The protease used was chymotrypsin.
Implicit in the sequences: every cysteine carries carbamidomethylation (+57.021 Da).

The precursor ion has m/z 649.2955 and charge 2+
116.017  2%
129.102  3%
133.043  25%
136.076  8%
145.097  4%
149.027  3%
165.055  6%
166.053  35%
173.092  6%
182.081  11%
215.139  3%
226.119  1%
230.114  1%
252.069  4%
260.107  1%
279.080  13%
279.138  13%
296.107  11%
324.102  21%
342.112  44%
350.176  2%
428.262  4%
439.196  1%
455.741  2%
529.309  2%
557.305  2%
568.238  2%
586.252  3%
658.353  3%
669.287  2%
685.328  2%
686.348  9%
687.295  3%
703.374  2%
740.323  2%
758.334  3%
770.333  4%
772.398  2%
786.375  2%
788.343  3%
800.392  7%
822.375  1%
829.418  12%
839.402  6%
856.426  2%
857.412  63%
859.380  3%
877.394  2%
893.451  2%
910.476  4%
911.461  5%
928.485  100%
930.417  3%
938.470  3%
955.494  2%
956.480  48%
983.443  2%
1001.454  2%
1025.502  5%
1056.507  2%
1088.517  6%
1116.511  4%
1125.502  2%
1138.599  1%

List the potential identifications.
* ATVREENGVCY	99%

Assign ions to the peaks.
imm(C(cam)) at 133.04, imm(Y) at 136.08, a2 at 145.10, b2 at 173.09, y1 at 182.08, y2-H2O at 324.10, y2 at 342.11, b4 at 428.26, a5 at 529.31, b5 at 557.31, a6 at 658.35, b6 at 686.35, a7 at 772.40, b7 at 800.39, a8 at 829.42, b8-H2O at 839.40, b8 at 857.41, a9 at 928.49, b9-H2O at 938.47, b9 at 956.48, a10 at 1088.52, b10 at 1116.51, y9 at 1125.50

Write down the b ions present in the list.
b2, b4, b5, b6, b7, b8, b9 and b10.

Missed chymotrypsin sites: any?
The peptide contains none.